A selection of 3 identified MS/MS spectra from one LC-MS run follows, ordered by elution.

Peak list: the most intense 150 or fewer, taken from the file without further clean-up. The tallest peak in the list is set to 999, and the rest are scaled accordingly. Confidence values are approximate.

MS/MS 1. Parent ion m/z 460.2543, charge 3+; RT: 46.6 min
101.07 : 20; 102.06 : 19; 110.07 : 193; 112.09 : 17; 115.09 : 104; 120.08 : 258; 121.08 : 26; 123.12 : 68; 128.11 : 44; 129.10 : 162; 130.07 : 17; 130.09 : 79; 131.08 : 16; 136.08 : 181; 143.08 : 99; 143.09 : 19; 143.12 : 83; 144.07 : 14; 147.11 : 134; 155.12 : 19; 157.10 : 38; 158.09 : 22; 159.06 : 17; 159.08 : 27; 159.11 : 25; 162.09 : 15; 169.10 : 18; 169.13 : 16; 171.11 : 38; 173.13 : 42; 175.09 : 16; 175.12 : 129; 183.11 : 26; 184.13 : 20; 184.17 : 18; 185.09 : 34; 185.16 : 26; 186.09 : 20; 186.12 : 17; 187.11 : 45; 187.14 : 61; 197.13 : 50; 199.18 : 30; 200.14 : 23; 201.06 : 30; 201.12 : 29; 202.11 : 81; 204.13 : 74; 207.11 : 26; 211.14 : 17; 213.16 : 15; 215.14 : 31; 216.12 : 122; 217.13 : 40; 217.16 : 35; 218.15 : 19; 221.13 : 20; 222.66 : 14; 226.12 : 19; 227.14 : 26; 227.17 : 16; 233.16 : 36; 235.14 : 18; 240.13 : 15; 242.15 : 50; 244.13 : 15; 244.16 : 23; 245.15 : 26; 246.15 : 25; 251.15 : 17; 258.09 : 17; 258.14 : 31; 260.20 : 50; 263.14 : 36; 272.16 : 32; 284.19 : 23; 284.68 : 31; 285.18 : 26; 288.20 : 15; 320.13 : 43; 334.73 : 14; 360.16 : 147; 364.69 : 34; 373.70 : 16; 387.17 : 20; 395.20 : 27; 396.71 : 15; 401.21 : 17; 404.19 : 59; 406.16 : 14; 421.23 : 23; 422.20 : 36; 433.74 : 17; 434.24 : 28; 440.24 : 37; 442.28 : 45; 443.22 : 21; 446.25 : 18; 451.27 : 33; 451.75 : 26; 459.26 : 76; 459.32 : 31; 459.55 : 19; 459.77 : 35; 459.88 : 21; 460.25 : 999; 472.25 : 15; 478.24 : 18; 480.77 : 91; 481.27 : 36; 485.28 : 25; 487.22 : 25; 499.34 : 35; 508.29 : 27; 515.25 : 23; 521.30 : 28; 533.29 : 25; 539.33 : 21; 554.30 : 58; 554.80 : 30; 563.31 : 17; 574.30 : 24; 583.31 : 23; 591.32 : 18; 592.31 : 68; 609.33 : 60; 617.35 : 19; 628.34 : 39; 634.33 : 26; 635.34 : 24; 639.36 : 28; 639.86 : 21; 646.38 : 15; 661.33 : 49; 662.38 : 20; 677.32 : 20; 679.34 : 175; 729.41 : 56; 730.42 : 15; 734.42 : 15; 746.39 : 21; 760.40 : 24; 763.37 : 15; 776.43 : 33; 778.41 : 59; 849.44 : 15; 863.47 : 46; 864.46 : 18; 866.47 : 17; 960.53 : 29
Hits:
1. TGIFPSNYVRPK (confidence 0.99)
Monoisotopic mass: 1377.7405 Da
Bonds covered: 10 of 11
Stretches of unproven order: V9-R10
Fragment matches:
| m/z | ion |
|---|---|
| 112.09 | imm. R-17 |
| 120.08 | imm. F |
| 121.08 | imm. F+i |
| 129.10 | y1-18 |
| 130.09 | y1-17 |
| 131.08 | a2 |
| 136.08 | imm. Y |
| 147.11 | y1 |
| 159.08 | b2 |
| 227.14 | y2-17 |
| 244.16 | y2 |
| 272.16 | b3 |
| 401.21 | b4-18 |
| 460.25 | prec(3+) |
| 472.25 | y8-17(2+) |
| 480.77 | y8(2+) |
| 481.27 | y8(2+)+i |
| 499.34 | y4 |
| 533.29 | internal NYVR |
| 554.30 | y9(2+) |
| 554.80 | y9(2+)+i |
| 639.36 | y11(2+) |
| 639.86 | y11(2+)+i |
| 662.38 | y5 |
| 776.43 | y6 |
| 863.47 | y7 |
| 960.53 | y8 |

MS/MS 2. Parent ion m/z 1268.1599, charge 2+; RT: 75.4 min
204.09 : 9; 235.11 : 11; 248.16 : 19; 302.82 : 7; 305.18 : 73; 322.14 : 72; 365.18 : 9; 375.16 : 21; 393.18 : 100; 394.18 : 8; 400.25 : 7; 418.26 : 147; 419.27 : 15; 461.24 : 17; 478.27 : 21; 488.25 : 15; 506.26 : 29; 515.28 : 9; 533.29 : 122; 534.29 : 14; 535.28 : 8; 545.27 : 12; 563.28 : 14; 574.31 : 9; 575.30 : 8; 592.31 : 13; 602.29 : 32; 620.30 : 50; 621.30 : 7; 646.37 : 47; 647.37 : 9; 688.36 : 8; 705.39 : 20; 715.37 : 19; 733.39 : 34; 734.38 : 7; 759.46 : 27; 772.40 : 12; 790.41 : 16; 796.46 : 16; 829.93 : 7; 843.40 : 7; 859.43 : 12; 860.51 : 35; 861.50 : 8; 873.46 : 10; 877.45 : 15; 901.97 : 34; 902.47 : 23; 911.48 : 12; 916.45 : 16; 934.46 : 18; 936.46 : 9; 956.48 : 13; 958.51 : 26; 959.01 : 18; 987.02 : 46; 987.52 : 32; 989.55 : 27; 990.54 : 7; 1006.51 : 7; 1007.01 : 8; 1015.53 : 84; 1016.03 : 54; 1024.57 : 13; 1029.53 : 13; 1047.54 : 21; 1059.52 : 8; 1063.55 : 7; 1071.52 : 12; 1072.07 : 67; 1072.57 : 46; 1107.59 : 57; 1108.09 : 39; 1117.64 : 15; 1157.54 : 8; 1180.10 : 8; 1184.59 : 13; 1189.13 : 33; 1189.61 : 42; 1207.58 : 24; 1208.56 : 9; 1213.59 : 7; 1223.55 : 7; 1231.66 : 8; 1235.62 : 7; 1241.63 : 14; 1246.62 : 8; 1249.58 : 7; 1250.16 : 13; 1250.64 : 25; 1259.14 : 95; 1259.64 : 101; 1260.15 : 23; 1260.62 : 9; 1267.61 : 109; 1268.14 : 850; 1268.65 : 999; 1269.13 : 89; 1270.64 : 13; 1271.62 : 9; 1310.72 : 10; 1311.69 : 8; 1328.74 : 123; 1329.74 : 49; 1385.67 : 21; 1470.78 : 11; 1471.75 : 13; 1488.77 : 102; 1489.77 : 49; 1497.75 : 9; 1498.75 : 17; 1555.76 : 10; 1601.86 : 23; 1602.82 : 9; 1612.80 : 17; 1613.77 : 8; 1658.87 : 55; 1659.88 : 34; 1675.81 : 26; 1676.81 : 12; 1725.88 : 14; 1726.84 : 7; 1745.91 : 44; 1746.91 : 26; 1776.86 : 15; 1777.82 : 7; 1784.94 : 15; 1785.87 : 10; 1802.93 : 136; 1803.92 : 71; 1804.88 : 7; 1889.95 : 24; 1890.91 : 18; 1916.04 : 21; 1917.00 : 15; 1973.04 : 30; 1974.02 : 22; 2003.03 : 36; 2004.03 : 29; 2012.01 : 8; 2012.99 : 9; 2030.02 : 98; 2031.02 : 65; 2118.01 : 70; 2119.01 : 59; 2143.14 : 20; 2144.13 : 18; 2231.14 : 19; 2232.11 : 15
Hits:
1. SAYALGGLGSGIC[+57.0215]PNKETLIDLGTK (confidence 0.99)
Monoisotopic mass: 2534.3050 Da
Bonds covered: 21 of 24
Stretches of unproven order: S1-A2, P14-N15, T24-K25
Fragment matches:
| m/z | ion |
|---|---|
| 235.11 | internal AY |
| 248.16 | y2 |
| 305.18 | y3 |
| 322.14 | b3 |
| 365.18 | a4 |
| 375.16 | b4-18 |
| 393.18 | b4 |
| 394.18 | b4+i |
| 400.25 | y4-18 |
| 418.26 | y4 |
| 419.27 | y4+i |
| 478.27 | a5 |
| 488.25 | b5-18 |
| 506.26 | b5 |
| 515.28 | y5-18 |
| 533.29 | y5 |
| 534.29 | y5+i |
| 535.28 | a6 |
| 545.27 | b6-18 |
| 563.28 | b6 |
| 592.31 | a7 |
| 602.29 | b7-18 |
| 620.30 | b7 |
| 621.30 | b7+i |
| 646.37 | y6 |
| 705.39 | a8 |
| 715.37 | b8-18 |
| 733.39 | b8 |
| 759.46 | y7 |
| 772.40 | b9-18 |
| 790.41 | b9 |
| 829.93 | y15(2+) |
| 859.43 | b10-18 |
| 860.51 | y8 |
| 873.46 | y16(2+) |
| 877.45 | b10 |
| 901.97 | y17(2+) |
| 902.47 | y17(2+)+i |
| 916.45 | b11-18 |
| 934.46 | b11 |
| 936.46 | b19-18(2+) |
| 958.51 | y18(2+) |
| 959.01 | y18(2+)+i |
| 987.02 | y19(2+) |
| 987.52 | y19(2+)+i |
| 989.55 | y9 |
| 1006.51 | y20-18(2+) |
| 1007.01 | y20-18(2+)+i |
| 1015.53 | y20(2+) |
| 1016.03 | y20(2+)+i |
| 1029.53 | b12-18 |
| 1047.54 | b12 |
| 1059.52 | b21(2+) |
| 1072.07 | y21(2+) |
| 1072.57 | y21(2+)+i |
| 1107.59 | y22(2+) |
| 1108.09 | y22(2+)+i |
| 1117.64 | y10 |
| 1189.13 | y23(2+) |
| 1207.58 | b13 |
| 1259.14 | prec-18(2+) |
| 1259.64 | prec-18(2+)+i |
| 1260.15 | prec-18(2+)+2i |
| 1310.72 | y12-18 |
| 1328.74 | y12 |
| 1329.74 | y12+i |
| 1470.78 | y13-18 |
| 1471.75 | y13-17 |
| 1488.77 | y13 |
| 1489.77 | y13+i |
| 1601.86 | y14 |
| 1658.87 | y15 |
| 1659.88 | y15+i |
| 1675.81 | b17 |
| 1676.81 | b17+i |
| 1745.91 | y16 |
| 1746.91 | y16+i |
| 1776.86 | b18 |
| 1784.94 | y17-18 |
| 1802.93 | y17 |
| 1889.95 | b19 |
| 1973.04 | y19 |
| 2003.03 | b20 |
| 2004.03 | b20+i |
| 2143.14 | y21 |
| 2144.13 | y21+i |
| 2231.14 | b22 |

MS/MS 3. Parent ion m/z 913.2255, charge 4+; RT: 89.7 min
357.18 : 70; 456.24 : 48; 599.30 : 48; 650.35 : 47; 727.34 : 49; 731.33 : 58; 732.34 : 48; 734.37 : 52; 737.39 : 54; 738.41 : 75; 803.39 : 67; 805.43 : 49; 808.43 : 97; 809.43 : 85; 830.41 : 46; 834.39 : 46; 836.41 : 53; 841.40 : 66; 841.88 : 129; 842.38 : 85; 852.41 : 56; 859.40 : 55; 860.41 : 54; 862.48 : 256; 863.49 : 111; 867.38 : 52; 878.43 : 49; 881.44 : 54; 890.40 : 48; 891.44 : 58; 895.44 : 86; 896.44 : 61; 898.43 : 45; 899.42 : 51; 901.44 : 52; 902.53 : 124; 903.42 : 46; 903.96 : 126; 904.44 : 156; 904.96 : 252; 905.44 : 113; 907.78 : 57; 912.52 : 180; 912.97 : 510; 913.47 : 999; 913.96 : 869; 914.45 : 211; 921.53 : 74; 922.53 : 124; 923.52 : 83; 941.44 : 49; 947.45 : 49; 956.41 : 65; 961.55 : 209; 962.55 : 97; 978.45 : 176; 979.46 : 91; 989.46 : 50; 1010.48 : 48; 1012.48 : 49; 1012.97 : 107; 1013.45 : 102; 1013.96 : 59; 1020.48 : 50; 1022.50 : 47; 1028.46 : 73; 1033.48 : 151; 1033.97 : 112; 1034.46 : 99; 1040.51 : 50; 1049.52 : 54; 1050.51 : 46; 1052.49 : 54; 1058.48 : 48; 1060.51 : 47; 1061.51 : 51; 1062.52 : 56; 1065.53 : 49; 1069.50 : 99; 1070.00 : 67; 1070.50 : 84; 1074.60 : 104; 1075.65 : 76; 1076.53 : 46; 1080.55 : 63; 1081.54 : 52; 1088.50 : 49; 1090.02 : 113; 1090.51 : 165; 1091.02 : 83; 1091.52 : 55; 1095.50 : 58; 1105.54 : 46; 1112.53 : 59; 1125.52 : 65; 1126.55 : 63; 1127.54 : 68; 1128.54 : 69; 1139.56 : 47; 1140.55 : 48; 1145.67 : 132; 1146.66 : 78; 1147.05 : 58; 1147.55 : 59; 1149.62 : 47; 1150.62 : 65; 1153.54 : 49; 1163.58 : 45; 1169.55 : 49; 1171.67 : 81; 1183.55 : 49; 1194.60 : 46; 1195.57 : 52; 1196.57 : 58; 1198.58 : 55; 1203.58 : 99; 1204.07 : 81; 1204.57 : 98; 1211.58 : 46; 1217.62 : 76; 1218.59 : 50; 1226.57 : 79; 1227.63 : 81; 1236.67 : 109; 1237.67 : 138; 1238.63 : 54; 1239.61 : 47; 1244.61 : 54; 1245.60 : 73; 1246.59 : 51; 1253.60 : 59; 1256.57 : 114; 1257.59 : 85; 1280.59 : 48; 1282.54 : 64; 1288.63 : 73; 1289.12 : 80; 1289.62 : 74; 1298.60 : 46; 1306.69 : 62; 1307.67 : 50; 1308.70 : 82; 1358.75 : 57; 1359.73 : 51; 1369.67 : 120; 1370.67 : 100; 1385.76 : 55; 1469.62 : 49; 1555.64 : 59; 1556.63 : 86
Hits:
1. SMETHIIHTFKEDFYGEILNVAIVGYLRPEK (confidence 0.90)
Monoisotopic mass: 3648.8650 Da
Bonds covered: 8 of 30
Stretches of unproven order: S1-F10, K11-E17, L19-N20, G25-K31
Fragment matches:
| m/z | ion |
|---|---|
| 599.30 | b10(2+) |
| 862.48 | y7 |
| 863.49 | y7+i |
| 961.55 | y8 |
| 962.55 | y8+i |
| 1033.48 | b17(2+) |
| 1033.97 | b17(2+)+i |
| 1090.02 | b18(2+) |
| 1090.51 | b18(2+)+i |
| 1091.02 | b18(2+)+2i |
| 1091.52 | b18(2+)+3i |
| 1145.67 | y10 |
| 1146.66 | y10+i |
| 1203.58 | b20(2+) |
| 1204.07 | b20(2+)+i |
| 1204.57 | b20(2+)+2i |
| 1244.61 | b21-17(2+) |
| 1288.63 | b22(2+) |
| 1289.12 | b22(2+)+i |
| 1289.62 | b22(2+)+2i |
| 1307.67 | b11-18 |
Likely interfering peptide: ELNVIEVDYFEEAVR, charge 2, m/z 912.96; its peaks: b3 357.18, b4 456.24, y9 1127.54, y11 1369.67

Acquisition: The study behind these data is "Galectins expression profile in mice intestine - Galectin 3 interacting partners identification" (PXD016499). The biological material was derived from Mus musculus. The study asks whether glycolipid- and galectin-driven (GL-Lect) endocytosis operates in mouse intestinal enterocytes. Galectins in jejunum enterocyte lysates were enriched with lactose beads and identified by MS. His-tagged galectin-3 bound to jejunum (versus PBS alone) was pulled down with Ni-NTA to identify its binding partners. Recorded for this sample: strain: C57BL/6; material: jejunum enterocytes. Digest: trypsin. MS/MS fragmentation: HCD.